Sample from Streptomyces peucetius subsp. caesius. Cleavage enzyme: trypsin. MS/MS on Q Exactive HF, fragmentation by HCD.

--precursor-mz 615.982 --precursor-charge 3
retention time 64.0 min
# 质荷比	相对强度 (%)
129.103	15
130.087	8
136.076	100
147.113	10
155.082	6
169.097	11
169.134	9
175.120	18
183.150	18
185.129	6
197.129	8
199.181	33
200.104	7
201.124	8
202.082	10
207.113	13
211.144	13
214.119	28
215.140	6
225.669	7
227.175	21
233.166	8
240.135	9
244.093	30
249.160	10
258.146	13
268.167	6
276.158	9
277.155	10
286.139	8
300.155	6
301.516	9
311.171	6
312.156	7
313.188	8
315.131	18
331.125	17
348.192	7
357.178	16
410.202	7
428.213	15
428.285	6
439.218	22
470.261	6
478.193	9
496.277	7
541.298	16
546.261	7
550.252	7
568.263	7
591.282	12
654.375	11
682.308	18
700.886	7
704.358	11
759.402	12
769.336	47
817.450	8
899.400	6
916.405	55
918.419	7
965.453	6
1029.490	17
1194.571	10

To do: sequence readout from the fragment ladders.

Precursor m/z 615.982 at 3+ works out to 1844.924 Da neutral mass.

From a start of water plus a proton (19.018), the y ions read from the C-terminal end:
y1 147.113: +128.095 = K
y2 276.158: +129.045 = E
y3 439.218: +163.060 = Y
y4 568.263: +129.045 = E
y5 682.308: +114.045 = N
y6 769.336: +87.028 = S
y7 916.405: +147.069 = F
y8 1029.490: +113.085 = L/I
Difference between MH+ and the last y ion: 816.44 = residues left unassigned

Stepping through the b ions from the N-terminus, beginning from a proton (1.007):
b2 227.175: +226.168 = a gap consistent with L/I + L/I
b? 654.375: +427.200 = residues left unassigned
b? 817.450: +163.075 = Y

The steps fix [226.168 Da][427.200 Da]YLFSNEYEK, where a mass stands for residues that they leave open. I and L are not distinguished.

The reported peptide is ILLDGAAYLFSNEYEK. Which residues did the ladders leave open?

226.168 = IL (calculated 226.168)
427.200 = LDGAA (calculated 427.207)
The peptide's calculated mass is 1844.920 Da.

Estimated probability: 0.99
Ion assignments: y1+ 147.11 | y2+ 276.16 | y3+ 439.22 | y4+ 568.26 | y5+ 682.31 | y6+ 769.34 | y7+ 916.41 | y8+ 1029.49 | b2+ 227.18 | b7+ 654.38 | b8+ 817.45 | y1-H2O+ 129.10 | y1-NH3+ 130.09 | y2-H2O+ 258.15 | y4-H2O+ 550.25 | a2+ 199.18 | int(GAA) 200.10 | int(SN) 202.08 | int(NE) 244.09 | int(YL-CO) 249.16 | int(YL) 277.16 | int(LDG) 286.14 | int(DGAA) 315.13 | int(SNE) 331.13 | int(AYL) 348.19 | int(LDGA) 357.18 | int(FSNE) 478.19 | imm Y 136.08